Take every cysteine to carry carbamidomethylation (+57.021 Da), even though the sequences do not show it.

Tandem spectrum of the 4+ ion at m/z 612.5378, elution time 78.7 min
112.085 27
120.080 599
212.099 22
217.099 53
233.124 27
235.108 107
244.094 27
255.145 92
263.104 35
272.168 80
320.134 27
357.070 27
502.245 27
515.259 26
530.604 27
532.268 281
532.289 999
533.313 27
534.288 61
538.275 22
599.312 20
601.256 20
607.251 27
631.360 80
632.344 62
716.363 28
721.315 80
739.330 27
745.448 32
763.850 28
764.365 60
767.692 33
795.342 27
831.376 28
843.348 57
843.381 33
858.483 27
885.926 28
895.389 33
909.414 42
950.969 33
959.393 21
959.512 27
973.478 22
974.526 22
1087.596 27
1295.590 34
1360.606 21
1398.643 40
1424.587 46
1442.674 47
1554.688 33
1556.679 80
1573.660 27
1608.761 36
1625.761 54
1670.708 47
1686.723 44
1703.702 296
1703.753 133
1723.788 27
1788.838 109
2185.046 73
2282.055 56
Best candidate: FDGALNVDLTEFQTNLVPYPR with a potassium ion in place of a proton (+37.956 Da); the site is not settled, toss-up
Observed mass: 2446.122 Da
Fragment ions:
272.168: y2
532.289: y4
631.360: y5
858.483: y7
959.512: y8
1087.596: y9
2185.046: y19
263.104: b2
1360.606: b12
1703.753: b15
255.145: y2-NH3
515.259: y4-NH3
2282.055: y20-H2O
601.256: b6-NH3
1686.723: b15-NH3
235.108: a2
244.094: internal DGA
120.080: imm. F

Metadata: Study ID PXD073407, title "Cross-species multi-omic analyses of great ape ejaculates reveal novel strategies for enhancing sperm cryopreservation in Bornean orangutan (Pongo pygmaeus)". Organisms in this study: Pan troglodytes and Pongo pygmaeus. Sample details: material: sperm cells. Protease: trypsin. Acquisition instrument: Orbitrap Fusion.